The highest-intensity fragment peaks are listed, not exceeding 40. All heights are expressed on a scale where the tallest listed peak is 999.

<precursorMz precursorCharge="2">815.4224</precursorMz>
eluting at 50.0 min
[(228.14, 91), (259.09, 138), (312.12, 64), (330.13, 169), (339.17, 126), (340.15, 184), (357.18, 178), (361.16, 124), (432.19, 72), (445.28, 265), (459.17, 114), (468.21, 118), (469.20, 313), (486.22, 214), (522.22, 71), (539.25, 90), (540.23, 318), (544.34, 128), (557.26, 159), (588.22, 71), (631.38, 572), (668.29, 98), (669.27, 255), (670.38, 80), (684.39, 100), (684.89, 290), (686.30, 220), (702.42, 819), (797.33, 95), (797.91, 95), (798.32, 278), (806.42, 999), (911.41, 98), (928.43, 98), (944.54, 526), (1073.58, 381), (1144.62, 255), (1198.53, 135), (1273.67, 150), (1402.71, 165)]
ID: QVEEAEEIASVNLAK
Est. probability: 0.99
Modified residues: none
Monoisotopic mass: 1628.8257 Da
Mass error: +2.8 ppm
Bond coverage: 9 of 14
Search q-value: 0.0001
Measured neutral mass: 1628.830 Da
Marked peaks: b2 = 228.14, int(EE) = 259.09, int(EEA-H2O) = 312.12, int(EEA) = 330.13, b3-H2O = 339.17, b3-NH3 = 340.15, b3 = 357.18, y4 = 445.28, int(EEAE) = 459.17, b4-H2O = 468.21, b4-NH3 = 469.20, b4 = 486.22, b5-H2O = 539.25, b5-NH3 = 540.23, y5 = 544.34, b5 = 557.26, y6 = 631.38, b6-H2O = 668.29, b6-NH3 = 669.27, b6 = 686.30, y7 = 702.42, b7-H2O = 797.33, b7-NH3 = 798.32, precursor-H2O++ = 806.42, b8-NH3 = 911.41, b8 = 928.43, y9 = 944.54, y10 = 1073.58, y11 = 1144.62, y12 = 1273.67, y13 = 1402.71

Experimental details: Derived from Adineta vaga. Sample conditions: material: whole animal soluble protein extract. Enzyme used for proteolysis: trypsin. Measured on timsTOF Pro.